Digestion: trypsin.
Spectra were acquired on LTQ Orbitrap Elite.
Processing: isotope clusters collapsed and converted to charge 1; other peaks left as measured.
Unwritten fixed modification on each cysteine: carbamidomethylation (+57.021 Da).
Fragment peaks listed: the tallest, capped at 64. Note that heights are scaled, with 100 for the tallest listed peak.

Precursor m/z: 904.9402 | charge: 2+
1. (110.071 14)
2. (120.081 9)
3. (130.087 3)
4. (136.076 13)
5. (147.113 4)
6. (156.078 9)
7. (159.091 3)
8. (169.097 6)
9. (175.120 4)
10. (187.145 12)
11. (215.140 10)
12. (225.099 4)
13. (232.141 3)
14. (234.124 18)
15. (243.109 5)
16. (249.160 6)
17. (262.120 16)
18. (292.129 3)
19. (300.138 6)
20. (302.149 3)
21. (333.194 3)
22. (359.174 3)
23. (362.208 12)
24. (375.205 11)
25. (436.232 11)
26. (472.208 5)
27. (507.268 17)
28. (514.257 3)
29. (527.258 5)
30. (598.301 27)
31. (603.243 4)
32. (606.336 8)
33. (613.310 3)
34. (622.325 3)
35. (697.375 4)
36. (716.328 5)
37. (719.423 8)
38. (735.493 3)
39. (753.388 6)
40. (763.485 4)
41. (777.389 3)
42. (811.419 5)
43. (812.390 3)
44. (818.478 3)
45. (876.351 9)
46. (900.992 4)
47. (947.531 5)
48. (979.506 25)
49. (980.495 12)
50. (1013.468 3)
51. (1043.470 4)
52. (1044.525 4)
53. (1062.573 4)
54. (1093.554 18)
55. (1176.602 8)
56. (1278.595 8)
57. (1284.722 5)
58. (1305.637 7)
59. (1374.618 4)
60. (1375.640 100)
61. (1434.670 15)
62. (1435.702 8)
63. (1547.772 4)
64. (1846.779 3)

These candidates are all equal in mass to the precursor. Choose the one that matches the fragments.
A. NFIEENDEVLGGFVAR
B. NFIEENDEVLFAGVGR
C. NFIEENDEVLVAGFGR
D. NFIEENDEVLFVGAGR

The answer is NFIEENDEVLVAGFGR, option C. Matched b and y fragment ions: 12 for A, 13 for B, 15 for C and 13 for D.

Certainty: 99%
Assignments:
234.124  a(2)
507.268  y(5)
262.120  b(2)
1434.670  y(13)
375.205  b(3)
436.232  y(4)
120.081  F immonium
1176.602  y(11)
606.336  y(6)
719.423  y(7)
1305.637  y(12)
947.531  y(9)
1547.772  y(14)
175.120  y(1)
1062.573  y(10)
232.141  y(2)
818.478  y(8)